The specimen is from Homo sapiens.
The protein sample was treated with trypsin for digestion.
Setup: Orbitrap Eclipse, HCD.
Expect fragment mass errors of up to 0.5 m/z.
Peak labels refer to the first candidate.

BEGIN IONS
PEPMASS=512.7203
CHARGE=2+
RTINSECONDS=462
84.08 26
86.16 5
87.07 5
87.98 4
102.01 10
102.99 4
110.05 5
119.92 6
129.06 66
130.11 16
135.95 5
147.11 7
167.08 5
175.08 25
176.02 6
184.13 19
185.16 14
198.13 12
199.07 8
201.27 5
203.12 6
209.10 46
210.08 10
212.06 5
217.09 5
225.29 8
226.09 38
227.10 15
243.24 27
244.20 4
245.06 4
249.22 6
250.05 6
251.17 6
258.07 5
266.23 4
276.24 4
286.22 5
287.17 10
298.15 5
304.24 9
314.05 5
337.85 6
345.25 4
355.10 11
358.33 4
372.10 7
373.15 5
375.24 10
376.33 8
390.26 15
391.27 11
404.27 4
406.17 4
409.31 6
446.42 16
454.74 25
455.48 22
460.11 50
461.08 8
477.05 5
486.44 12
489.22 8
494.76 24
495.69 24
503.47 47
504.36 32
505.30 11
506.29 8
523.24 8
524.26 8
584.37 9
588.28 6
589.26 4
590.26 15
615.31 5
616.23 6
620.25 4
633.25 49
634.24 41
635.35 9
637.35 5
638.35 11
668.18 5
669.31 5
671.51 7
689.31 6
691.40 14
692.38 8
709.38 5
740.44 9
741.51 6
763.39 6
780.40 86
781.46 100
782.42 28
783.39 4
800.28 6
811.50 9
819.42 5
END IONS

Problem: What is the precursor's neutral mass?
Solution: Result 1023.426 Da; calc: (m/z − 1.00728) × 2.

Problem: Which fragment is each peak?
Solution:
  129.06 b(2)
  175.08 y(1)
  225.29 b(3)-H2O
  226.09 b(3)-NH3
  243.24 b(3)
  286.22 y(2)-H2O
  287.17 y(2)-NH3
  304.24 y(2)
  390.26 b(4)
  503.47 precursor-H2O(2+)

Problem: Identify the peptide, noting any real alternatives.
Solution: AGNFDSEER, 98%

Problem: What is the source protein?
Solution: Adapter molecule crk (CRK, P46108), residues 2 to 10.

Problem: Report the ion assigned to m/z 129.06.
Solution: It is b(2) at m/z 129.06: the first 2 residues (AG), charge 1+.

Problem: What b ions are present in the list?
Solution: b2, b3 and b4.